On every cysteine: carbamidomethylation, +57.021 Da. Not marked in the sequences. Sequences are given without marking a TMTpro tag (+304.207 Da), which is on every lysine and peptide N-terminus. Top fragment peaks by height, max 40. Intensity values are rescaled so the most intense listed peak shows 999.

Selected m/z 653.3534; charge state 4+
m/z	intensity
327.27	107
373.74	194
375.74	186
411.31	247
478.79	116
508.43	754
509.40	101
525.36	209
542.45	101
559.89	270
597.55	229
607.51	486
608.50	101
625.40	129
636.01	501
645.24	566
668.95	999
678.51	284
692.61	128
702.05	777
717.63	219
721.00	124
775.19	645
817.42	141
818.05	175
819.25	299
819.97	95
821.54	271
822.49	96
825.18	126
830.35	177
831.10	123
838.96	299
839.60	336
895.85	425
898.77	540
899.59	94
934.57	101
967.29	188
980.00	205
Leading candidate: GYQPALQDEADRFHAVGK
Confidence in the match: very high, 99%
Molecular formula: C104[13C]14H182N28[15N]4O34; Theoretical neutral mass: 2609.3847 Da; Protein: 1-deoxy-D-xylulose-5-phosphate synthase (dxs, A0A5P2AMF1); Precursor neutral mass: 2609.384 Da; Residues whose order the peaks leave open: G1-Y2, Q3-A5, E9-R12, G17-K18
Peak assignments:
- y2, 508.43
- y3, 607.51
- y4, 678.51
- y10^2, 717.63
- y11^2, 775.19
- y12^2, 838.96
- y13^2, 895.85
- y13^3, 597.55
- b2, 525.36
- b5, 821.54
- b6, 934.57
- b12^2, 825.18
- b13^2, 898.77
- b14^2, 967.29
- b15^3, 668.95
- b16^3, 702.05
- a3, 625.40
- y7^2 or y12^3, 559.89
- b14^3 or b9-H2O^2, 645.24
- y2 M+1, 509.40
- y3 M+1, 608.50
- b5 M+1, 822.49

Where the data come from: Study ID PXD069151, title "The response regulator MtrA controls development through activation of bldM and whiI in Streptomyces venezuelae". The origin of the sample is Streptomyces venezuelae. Recorded for this sample: strain: NRRL B-65442; material: mycelium from agar colonies; time: 5 days; mixed channels: wild type and mtrA deletion, each on MYM agar and R2YE agar; genome: NZ_CP018074.1. The peptides result from digestion with trypsin. The measurements used Orbitrap Eclipse as the mass spectrometer and CID for fragmentation. Fragment tolerance: 0.5 m/z.